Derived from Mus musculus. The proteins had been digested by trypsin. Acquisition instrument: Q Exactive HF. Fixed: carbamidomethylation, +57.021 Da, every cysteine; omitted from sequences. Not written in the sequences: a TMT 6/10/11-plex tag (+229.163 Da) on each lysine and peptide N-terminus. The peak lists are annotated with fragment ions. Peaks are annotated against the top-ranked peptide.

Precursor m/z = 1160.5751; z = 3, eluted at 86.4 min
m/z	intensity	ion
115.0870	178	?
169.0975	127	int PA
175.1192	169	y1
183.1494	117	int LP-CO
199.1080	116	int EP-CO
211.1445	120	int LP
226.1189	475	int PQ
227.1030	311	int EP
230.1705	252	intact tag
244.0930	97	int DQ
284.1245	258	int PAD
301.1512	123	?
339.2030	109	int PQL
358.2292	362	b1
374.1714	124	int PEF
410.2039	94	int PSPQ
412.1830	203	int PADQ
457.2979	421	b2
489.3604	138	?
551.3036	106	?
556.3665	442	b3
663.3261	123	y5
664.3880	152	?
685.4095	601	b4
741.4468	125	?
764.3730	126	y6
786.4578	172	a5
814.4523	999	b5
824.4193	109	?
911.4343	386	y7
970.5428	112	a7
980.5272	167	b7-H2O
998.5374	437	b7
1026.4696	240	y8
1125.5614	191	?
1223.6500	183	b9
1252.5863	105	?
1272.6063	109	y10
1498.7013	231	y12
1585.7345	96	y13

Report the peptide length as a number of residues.
A total of 28 residues.

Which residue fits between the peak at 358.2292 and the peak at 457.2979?
Observed 99.0687, residue mass 99.0684, matched to valine (V).

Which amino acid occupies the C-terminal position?
Arginine, i.e. R.

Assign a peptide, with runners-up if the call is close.
QVVEEPSPQLPADQFSPEFVDFTSQCLR - almost certain

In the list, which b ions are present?
b1, b2, b3, b4, b5, b7 and b9.

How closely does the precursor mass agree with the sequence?
Calculated m/z: 1160.5712; error: +3.4 ppm.